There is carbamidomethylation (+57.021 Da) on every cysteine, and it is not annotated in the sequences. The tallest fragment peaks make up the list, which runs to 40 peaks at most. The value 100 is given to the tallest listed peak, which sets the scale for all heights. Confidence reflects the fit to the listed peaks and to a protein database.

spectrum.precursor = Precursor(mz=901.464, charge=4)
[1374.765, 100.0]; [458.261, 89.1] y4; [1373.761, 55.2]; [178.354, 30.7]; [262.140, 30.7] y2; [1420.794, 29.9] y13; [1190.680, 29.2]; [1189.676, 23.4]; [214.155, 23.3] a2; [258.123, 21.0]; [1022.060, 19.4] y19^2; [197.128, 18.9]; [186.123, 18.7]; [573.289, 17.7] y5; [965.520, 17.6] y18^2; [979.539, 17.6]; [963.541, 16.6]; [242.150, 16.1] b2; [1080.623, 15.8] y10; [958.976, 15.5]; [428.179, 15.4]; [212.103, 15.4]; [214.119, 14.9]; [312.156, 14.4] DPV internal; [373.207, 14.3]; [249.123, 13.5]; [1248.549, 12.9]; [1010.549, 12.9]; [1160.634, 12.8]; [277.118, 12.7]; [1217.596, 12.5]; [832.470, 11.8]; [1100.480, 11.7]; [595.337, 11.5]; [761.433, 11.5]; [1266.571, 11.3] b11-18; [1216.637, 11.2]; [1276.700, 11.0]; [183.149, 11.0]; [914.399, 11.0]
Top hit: QLFENESSTFTYLLADVSHPDKPALLIDPVDK 90%
Modifications: none | Calculated monoisotopic mass: 3601.8192 Da | Intensity explained: 33% | Backbone bonds with an ion: 8 of 31 | Neutral mass: 3601.827 Da

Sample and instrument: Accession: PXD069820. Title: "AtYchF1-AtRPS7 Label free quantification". The sample originates from Arabidopsis thaliana. Experimental condition: material: whole seedlings; time: 11 days old. Protease: trypsin. Instrument used: Orbitrap Fusion Lumos. Fragmentation used: HCD.